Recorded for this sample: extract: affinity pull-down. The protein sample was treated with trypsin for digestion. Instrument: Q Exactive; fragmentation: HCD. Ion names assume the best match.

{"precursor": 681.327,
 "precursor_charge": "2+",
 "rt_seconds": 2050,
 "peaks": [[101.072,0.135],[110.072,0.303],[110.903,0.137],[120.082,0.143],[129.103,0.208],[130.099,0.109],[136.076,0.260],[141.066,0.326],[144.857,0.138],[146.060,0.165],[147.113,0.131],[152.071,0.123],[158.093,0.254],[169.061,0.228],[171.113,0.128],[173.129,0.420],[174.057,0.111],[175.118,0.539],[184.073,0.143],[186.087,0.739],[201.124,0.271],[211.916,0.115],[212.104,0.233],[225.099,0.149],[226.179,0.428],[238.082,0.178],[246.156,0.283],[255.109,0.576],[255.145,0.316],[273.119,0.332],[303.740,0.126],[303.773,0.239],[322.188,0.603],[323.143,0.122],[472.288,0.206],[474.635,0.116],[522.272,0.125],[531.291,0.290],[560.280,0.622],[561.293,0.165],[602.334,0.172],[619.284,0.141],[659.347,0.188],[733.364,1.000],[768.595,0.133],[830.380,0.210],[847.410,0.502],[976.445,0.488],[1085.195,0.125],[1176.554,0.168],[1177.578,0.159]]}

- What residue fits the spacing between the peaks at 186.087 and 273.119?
  The gap amounts to 87.032; the matching residue is serine (S) at residue mass 87.032.

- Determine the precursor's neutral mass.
  The calculation (m/z − 1.00728) × 2 returns 1360.639 Da.

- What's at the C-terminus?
  Arginine, written R.

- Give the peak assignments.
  {"120.082": "imm. F", "158.093": "a2", "169.061": "b2-NH3", "173.129": "int. SL-CO", "175.118": "y1", "186.087": "b2", "201.124": "int. SL", "212.104": "int. NP", "255.109": "b3-H2O", "273.119": "b3", "322.188": "y2", "522.272": "y4", "619.284": "y5-NH3", "733.364": "y6", "830.380": "y7-NH3", "847.410": "y7", "976.445": "y8", "1176.554": "y10"}

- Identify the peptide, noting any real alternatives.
  ANSLENPNAEFR
Confidence: 99%